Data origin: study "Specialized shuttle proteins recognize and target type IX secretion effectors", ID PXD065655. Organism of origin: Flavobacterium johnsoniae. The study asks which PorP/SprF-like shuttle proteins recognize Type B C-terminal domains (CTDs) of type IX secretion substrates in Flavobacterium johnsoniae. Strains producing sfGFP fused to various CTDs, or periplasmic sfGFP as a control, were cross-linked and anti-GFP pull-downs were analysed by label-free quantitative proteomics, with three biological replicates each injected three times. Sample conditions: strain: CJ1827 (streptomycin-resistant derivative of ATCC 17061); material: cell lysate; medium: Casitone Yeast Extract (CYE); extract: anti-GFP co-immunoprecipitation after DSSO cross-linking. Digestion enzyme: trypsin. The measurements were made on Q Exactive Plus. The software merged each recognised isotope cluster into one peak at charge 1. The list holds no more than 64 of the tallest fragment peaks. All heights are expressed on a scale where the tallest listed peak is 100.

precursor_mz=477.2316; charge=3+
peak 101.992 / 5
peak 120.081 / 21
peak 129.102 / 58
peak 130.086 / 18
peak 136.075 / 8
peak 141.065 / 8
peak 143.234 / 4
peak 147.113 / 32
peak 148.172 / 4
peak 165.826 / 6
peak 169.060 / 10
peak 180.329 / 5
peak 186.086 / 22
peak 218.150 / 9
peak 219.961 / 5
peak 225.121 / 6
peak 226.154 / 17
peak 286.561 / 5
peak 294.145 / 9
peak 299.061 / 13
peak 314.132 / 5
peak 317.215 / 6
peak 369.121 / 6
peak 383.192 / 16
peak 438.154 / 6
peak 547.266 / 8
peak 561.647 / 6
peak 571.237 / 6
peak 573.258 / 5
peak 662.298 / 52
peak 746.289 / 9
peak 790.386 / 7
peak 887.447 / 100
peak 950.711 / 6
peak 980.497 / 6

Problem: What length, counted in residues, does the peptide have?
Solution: The peptide has 13 residues.

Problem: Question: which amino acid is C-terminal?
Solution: Lysine (K).

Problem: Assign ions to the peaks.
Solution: y1 (147.113) | y2 (218.150) | y3 (317.215) | y5 (547.266) | y6 (662.298) | y7 (790.386) | y8 (887.447) | b2 (186.086) | y1-H2O (129.102) | y1-NH3 (130.086) | b2-NH3 (169.060) | internal PK (226.154) | internal PKN(+0.98)DD (571.237)

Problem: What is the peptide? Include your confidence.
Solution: {"ANELDPKN(+0.98)DDVAK": "firm, 98%"}

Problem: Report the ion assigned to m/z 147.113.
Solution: m/z 147.113 is y1: the last residue (K), charge 1+.

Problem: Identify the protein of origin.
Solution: Tetratricopeptide repeat-containing protein (SAMN05444388_105333, A0A1M5PDG3), residues 388 to 400; it is shared, with other genes numbering 1.

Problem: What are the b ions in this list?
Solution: b2.

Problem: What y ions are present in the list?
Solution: y1, y2, y3, y5, y6, y7 and y8.